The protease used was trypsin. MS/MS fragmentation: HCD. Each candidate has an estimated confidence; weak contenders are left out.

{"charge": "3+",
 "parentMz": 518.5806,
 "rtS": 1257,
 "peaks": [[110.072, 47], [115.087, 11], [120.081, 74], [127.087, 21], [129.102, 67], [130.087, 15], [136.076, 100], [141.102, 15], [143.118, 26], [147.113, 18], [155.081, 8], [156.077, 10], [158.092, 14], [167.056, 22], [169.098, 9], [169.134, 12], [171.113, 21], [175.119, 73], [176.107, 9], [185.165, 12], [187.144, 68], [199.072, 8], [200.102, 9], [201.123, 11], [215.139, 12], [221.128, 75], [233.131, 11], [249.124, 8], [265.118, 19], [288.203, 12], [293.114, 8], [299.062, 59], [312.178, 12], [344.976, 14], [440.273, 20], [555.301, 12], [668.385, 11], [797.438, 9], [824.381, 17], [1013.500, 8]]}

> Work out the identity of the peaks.
110.07 (imm. H), 120.08 (imm. F), 136.08 (imm. Y), 158.09 (y1-NH3), 175.12 (y1), 221.13 (a2), 249.12 (b2), 265.12 (internal YE-CO), 293.11 (internal YE), 312.18 (y2), 440.27 (y3), 555.30 (y4), 668.39 (y5), 1013.50 (y8)

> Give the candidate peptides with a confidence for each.
- TFYEDTELDKHR - very strong

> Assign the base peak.
The m/z 136.076 peak is imm. Y, meaning the immonium ion of tyrosine.

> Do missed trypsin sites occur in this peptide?
Uncut after K10; total 1.

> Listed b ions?
b2.